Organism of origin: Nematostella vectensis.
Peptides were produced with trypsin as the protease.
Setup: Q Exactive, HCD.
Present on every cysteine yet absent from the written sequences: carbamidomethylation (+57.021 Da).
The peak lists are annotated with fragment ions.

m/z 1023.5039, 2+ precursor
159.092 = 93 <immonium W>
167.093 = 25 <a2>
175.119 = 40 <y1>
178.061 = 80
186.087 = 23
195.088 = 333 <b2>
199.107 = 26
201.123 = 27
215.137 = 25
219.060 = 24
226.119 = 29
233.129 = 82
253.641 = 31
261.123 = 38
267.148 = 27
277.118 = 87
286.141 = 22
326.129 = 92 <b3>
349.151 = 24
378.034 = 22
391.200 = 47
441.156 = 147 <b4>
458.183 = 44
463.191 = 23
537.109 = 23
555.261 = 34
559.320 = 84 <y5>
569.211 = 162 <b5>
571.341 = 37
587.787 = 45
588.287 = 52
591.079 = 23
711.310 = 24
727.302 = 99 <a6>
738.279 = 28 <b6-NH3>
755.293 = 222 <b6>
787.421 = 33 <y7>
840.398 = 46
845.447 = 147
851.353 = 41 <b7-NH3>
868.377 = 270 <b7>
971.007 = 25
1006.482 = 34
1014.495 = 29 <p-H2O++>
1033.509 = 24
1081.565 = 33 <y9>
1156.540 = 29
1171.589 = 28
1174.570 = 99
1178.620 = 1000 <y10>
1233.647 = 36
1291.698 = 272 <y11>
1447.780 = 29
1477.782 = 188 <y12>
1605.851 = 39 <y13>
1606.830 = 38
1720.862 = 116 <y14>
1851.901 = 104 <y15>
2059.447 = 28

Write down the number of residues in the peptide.
17 amino acid residues.

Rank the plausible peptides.
GHMDQWLPFFVEAALER
Match confidence: 99%
Competing matches: none close

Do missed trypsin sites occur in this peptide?
The peptide contains none.

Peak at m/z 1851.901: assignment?
The signal at m/z 1851.901 is annotated y15: the last 15 residues (MDQWLPFFVEAALER), charge 1+.

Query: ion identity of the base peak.
It is y10 at m/z 1178.620: the last 10 residues (PFFVEAALER), charge 1+.

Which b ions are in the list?
b2, b3, b4, b5, b6 and b7.